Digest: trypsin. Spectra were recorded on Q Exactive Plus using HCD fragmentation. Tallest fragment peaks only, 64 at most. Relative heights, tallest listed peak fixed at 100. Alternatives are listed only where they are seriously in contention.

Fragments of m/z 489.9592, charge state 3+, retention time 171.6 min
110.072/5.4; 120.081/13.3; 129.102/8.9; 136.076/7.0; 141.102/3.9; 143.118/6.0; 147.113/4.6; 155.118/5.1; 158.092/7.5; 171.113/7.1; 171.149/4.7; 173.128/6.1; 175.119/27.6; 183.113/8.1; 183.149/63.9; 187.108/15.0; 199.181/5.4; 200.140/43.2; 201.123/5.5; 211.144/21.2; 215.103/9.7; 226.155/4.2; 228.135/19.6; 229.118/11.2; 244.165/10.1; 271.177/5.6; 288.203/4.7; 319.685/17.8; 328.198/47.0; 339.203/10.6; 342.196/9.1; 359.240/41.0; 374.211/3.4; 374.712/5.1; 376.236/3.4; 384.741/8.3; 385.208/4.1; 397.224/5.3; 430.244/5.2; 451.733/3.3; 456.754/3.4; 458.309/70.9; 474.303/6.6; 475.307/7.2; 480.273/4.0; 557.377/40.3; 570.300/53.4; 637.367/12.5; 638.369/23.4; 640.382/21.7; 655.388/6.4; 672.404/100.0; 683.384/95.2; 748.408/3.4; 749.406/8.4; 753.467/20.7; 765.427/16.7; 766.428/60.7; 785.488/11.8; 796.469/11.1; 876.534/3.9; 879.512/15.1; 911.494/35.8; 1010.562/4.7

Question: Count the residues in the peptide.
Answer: The peptide has 13 residues.

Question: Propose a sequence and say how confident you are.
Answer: GLRQDLIDVVALR
Assignment confidence: 0.99

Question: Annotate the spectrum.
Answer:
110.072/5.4 none; 120.081/13.3 none; 129.102/8.9 none; 136.076/7.0 none; 141.102/3.9 none; 143.118/6.0 a2; 147.113/4.6 none; 155.118/5.1 none; 158.092/7.5 y1-NH3; 171.113/7.1 b2; 171.149/4.7 none; 173.128/6.1 none; 175.119/27.6 y1; 183.113/8.1 none; 183.149/63.9 none; 187.108/15.0 internal-DV-CO; 199.181/5.4 none; 200.140/43.2 none; 201.123/5.5 internal-DL-CO; 211.144/21.2 none; 215.103/9.7 internal-DV; 226.155/4.2 none; 228.135/19.6 none; 229.118/11.2 internal-DL; 244.165/10.1 none; 271.177/5.6 y2-NH3; 288.203/4.7 y2; 319.685/17.8 none; 328.198/47.0 none; 339.203/10.6 none; 342.196/9.1 b6++; 359.240/41.0 y3; 374.211/3.4 none; 374.712/5.1 none; 376.236/3.4 none; 384.741/8.3 none; 385.208/4.1 internal-DVVA; 397.224/5.3 none; 430.244/5.2 none; 451.733/3.3 none; 456.754/3.4 none; 458.309/70.9 y4; 474.303/6.6 none; 475.307/7.2 none; 480.273/4.0 none; 557.377/40.3 y5; 570.300/53.4 b5; 637.367/12.5 none; 638.369/23.4 b12-H2O++; 640.382/21.7 y11-H2O++; 655.388/6.4 a6; 672.404/100.0 y6; 683.384/95.2 b6; 748.408/3.4 none; 749.406/8.4 none; 753.467/20.7 none; 765.427/16.7 none; 766.428/60.7 none; 785.488/11.8 y7; 796.469/11.1 b7; 876.534/3.9 none; 879.512/15.1 none; 911.494/35.8 b8; 1010.562/4.7 b9

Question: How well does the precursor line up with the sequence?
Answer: The calculated m/z comes out at 489.9596, for an error of -0.8 ppm.

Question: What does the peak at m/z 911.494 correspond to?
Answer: m/z 911.494 is identified as b8, representing the first 8 residues (GLRQDLID), charge 1+.

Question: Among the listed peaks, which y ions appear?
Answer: y1, y2, y3, y4, y5, y6 and y7.

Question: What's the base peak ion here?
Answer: That's y6 at m/z 672.404, in other words the last 6 residues (DVVALR), charge 1+.